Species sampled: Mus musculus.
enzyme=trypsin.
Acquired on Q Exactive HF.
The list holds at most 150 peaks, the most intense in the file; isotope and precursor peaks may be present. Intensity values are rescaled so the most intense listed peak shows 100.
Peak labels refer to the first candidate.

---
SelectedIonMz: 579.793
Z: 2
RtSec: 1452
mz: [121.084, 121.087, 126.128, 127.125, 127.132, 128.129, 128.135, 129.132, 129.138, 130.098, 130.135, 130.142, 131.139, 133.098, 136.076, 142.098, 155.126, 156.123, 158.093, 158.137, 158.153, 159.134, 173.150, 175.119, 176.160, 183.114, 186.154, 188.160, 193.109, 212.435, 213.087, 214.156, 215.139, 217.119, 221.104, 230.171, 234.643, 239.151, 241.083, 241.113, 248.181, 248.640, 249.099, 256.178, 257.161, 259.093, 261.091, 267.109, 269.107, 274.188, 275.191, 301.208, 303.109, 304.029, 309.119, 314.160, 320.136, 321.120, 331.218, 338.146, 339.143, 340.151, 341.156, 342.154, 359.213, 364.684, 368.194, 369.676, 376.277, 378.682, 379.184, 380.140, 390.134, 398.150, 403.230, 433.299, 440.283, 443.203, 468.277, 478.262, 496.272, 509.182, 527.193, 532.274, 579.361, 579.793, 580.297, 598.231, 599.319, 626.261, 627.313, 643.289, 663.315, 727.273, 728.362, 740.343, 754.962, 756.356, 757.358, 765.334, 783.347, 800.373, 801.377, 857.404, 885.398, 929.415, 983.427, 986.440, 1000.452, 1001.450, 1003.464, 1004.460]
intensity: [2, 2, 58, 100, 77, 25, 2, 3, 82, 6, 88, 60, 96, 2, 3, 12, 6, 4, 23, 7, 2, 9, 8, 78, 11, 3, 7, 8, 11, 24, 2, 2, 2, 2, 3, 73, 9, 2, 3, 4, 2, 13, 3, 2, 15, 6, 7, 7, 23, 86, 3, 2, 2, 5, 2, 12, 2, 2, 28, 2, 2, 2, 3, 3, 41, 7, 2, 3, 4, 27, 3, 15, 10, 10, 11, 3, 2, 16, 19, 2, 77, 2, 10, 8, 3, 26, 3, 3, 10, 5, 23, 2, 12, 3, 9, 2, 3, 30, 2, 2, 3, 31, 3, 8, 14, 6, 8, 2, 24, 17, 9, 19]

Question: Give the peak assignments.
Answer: 126.128 -> reporter ion, 127.125 -> reporter ion, 127.132 -> reporter ion, 128.129 -> reporter ion, 128.135 -> reporter ion, 129.132 -> reporter ion, 129.138 -> reporter ion, 130.135 -> reporter ion, 130.142 -> reporter ion, 131.139 -> reporter ion, 158.093 -> y1-NH3+, 175.119 -> y1+, 230.171 -> tag ion, 241.083 -> internal EE-H2O, 241.113 -> internal HM-CO, 256.178 -> y2-H2O+, 257.161 -> y2-NH3+, 259.093 -> internal EE, 261.091 -> internal ME, 269.107 -> internal HM, 274.188 -> y2+, 275.191 -> y2+ M+1, 331.218 -> a1+, 359.213 -> b1+, 369.676 -> b4-H2O++, 378.682 -> b4++, 379.184 -> b4++ M+1, 380.140 -> internal HME-H2O, 390.134 -> internal MEE, 398.150 -> internal HME, 403.230 -> y3+, 443.203 -> b5++, 468.277 -> a2+, 478.262 -> b2-H2O+, 496.272 -> b2+, 527.193 -> internal HMEE, 532.274 -> y4+, 579.793 -> precursor++, 580.297 -> precursor++ M+1, 599.319 -> a3+, 627.313 -> b3+, 663.315 -> y5+, 728.362 -> a4+, 756.356 -> b4+, 757.358 -> b4+ M+1, 783.347 -> y6-NH3+, 800.373 -> y6+, 801.377 -> y6+ M+1, 857.404 -> a5+, 885.398 -> b5+

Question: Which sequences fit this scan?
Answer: [+229.1629]-EHMEEVR - 0.99

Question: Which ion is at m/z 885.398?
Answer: m/z 885.398 is assigned as b5+, that is, the first 5 residues (EHMEE), charge 1+.

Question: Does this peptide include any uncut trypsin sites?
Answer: Missed cleavages: none.

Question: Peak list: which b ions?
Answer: b1, b2, b3, b4 and b5.

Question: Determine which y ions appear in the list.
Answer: y1, y2, y3, y4, y5 and y6.